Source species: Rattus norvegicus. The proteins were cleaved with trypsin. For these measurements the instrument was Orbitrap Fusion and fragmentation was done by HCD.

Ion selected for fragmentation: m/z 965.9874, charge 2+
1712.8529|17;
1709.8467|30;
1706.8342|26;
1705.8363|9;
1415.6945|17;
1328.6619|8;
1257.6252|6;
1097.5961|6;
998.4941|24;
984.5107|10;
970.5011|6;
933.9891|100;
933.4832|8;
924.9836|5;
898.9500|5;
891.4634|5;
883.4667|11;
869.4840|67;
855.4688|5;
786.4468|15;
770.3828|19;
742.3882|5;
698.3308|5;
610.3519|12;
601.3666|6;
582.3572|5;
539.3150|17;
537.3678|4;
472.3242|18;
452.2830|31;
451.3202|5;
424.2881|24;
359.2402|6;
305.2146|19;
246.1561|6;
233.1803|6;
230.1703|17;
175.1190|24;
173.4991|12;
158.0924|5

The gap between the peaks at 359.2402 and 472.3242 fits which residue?
The gap equals 113.0840 and corresponds to leucine or isoleucine (L/I), which has a residue mass of 113.0841.

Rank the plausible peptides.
{"[TMTpro]-FSAC[Carbamidomethyl]IDM[Oxidation]GQELLAR": "99%"}

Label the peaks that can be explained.
- parent-CH4SO++, 933.9891
- y8-CH4SO, 869.4840
- b1, 452.2830
- y1, 175.1190
- b6, 998.4941
- a1, 424.2881
- b4, 770.3828
- intact tag, 305.2146
- y4, 472.3242
- b2, 539.3150
- y13-CH4SO, 1415.6945
- y7, 786.4468
- b3, 610.3519
- b5, 883.4667
- y9-CH4SO, 984.5107
- y12-CH4SO, 1328.6619
- y8, 933.4832
- y11-CH4SO, 1257.6252
- y2, 246.1561
- y5, 601.3666
- y10-CH4SO, 1097.5961
- y3, 359.2402
- a6, 970.5011
- a4, 742.3882
- a3, 582.3572
- y1-NH3, 158.0924
- a5, 855.4688

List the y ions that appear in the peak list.
y1, y2, y3, y4, y5, y7 and y8.

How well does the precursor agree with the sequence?
From the calculated m/z, 965.9879, an error of -0.5 ppm follows.